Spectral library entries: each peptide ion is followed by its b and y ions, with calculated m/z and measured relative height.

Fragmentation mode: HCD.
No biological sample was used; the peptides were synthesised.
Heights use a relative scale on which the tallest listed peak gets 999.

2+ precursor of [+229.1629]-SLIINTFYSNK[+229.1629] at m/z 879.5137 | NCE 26
317.202=300 <b1>; 376.276=240 <y1>; 430.286=539 <b2>; 490.319=160 <y2>;
543.370=999 <b3>; 577.351=360 <y3>; 656.454=639 <b4>; 740.414=350 <y4>;
770.497=280 <b5>; 887.482=270 <y5>; 988.530=290 <y6>; 1018.613=190 <b7>;
1102.573=629 <y7>; 1181.677=140 <b8>; 1215.657=609 <y8>; 1268.709=70 <b9>;
1328.741=260 <y9>; 1382.752=60 <b10>; 1441.825=120 <y10>

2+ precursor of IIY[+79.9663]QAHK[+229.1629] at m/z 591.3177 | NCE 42
227.175=350 <b2>; 376.276=999 <y1>; 470.205=230 <b3>; 478.234=230 <y5^2>;
513.335=829 <y2>; 534.776=110 <y6^2>; 584.372=500 <y3>; 712.430=140 <y4>;
955.460=120 <y5>

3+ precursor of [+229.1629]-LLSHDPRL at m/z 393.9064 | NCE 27
132.102=10 <y1>; 319.174=100 <y5^2>; 340.718=110 <b4^2>; 343.254=130 <b1>;
362.690=20 <y6^2>; 385.256=999 <y3>; 398.232=659 <b5^2>; 456.338=180 <b2>;
500.283=50 <y4>; 543.370=330 <b3>; 637.342=20 <y5>; 724.374=10 <y6>;
795.456=10 <b5>

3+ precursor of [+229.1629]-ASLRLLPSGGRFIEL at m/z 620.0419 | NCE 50
132.102=170 <y1>; 301.207=519 <b1>; 329.216=579 <b4^2>; 385.758=110 <b5^2>;
388.239=999 <b2>; 442.300=150 <b6^2>; 490.826=20 <b7^2>; 501.323=440 <b3>;
534.342=50 <b8^2>; 562.853=60 <b9^2>; 591.364=120 <b10^2>; 657.424=30 <b4>;
734.420=30 <y6>; 770.509=20 <b5>; 791.441=40 <y7>; 878.473=90 <y8>;
975.526=230 <y9>; 1088.610=60 <y10>; 1181.720=40 <b10>; 1201.694=20 <y11>

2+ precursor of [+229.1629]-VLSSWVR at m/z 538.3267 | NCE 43
175.119=999 <y1>; 274.187=70 <y2>; 329.239=390 <b1>; 442.323=220 <b2>;
460.267=50 <y3>; 529.355=320 <b3>; 547.299=50 <y4>; 616.387=649 <b4>;
634.331=110 <y5>; 747.415=220 <y6>; 802.466=120 <b5>

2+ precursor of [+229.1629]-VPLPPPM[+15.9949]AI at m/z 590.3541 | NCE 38
132.102=20 <y1>; 203.139=30 <y2>; 329.239=230 <b1>; 350.174=10 <y3>;
426.291=70 <b2>; 447.227=50 <y4>; 539.375=999 <b3>; 544.280=100 <y5>;
636.428=30 <b4>; 641.333=50 <y6>

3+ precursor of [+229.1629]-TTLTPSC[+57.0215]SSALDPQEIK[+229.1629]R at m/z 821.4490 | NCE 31
175.119=70 <y1>; 323.234=40 <y3^2>; 331.218=50 <b1>; 432.266=90 <b2>;
451.785=10 <y5^2>; 500.311=999 <y6^2>; 545.350=130 <b3>; 557.825=10 <y7^2>;
645.461=10 <y3>; 646.397=240 <b4>; 774.503=10 <y4>; 830.482=30 <b6>

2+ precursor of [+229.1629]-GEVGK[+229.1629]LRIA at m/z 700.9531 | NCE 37
287.192=182 <b1>; 359.240=91 <y3>; 415.295=18 <y5^2>; 416.234=545 <b2>;
443.805=36 <y6^2>; 465.295=73 <b5^2>; 472.324=109 <y4>; 493.340=236 <y7^2>;
515.303=164 <b3>; 521.837=109 <b6^2>; 557.861=36 <y8^2>; 572.324=36 <b4>;
599.887=999 <b7^2>; 656.429=200 <b8^2>; 829.582=36 <y5>; 886.604=182 <y6>;
929.582=36 <b5>; 985.672=218 <y7>; 1042.666=36 <b6>; 1114.715=73 <y8>

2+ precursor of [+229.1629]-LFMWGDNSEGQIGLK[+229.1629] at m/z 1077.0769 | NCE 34
343.254=744 <b1>; 376.276=999 <y1>; 489.360=194 <y2>; 490.323=948 <b2>;
546.381=877 <y3>; 621.363=866 <b3>; 659.465=449 <y4>; 807.443=387 <b4>;
844.545=459 <y6>; 864.464=173 <b5>; 973.588=143 <y7>; 979.491=581 <b6>;
1093.534=143 <b7>; 1174.663=489 <y9>; 1309.608=173 <b9>; 1346.711=377 <y11>;
1494.688=143 <b11>; 1532.791=275 <y12>; 1663.831=133 <y13>

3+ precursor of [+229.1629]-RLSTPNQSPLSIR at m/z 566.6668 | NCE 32
175.119=470 <y1>; 193.639=40 <b1^2>; 250.181=20 <b2^2>; 288.203=40 <y2>;
293.190=220 <y5^2>; 293.697=120 <b3^2>; 336.706=30 <y6^2>; 344.221=150 <b4^2>;
375.235=130 <y3>; 386.271=20 <b1>; 392.748=30 <b5^2>; 449.769=300 <b6^2>;
488.319=100 <y4>; 506.283=170 <y9^2>; 513.798=559 <b7^2>; 556.807=40 <y10^2>;
557.314=759 <b8^2>; 585.372=999 <y5>; 605.841=50 <b9^2>; 662.383=240 <b10^2>;
672.404=490 <y6>; 687.435=90 <b4>; 705.899=360 <b11^2>; 762.441=100 <b12^2>;
800.462=200 <y7>; 898.531=80 <b6>; 914.505=100 <y8>; 1011.558=140 <y9>;
1026.589=30 <b7>; 1112.606=20 <y10>; 1113.621=60 <b8>; 1199.638=10 <y11>

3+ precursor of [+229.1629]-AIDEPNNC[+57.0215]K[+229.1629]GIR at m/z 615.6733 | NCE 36
175.119=473 <y1>; 288.203=21 <y2>; 301.207=462 <b1>; 345.224=43 <y3>;
351.745=21 <y4^2>; 414.291=118 <b2>; 431.760=43 <y5^2>; 488.782=43 <y6^2>;
529.318=752 <b3>; 545.803=21 <y7^2>; 594.329=999 <y8^2>; 658.361=623 <b4>;
658.851=591 <y9^2>; 716.364=107 <y10^2>; 750.898=43 <b9^2>; 772.906=150 <y11^2>;
779.408=140 <b10^2>; 835.950=322 <b11^2>; 869.457=54 <b6>; 976.556=32 <y6>;
983.500=43 <b7>; 1090.599=32 <y7>; 1187.652=107 <y8>; 1316.694=21 <y9>;
1431.721=32 <y10>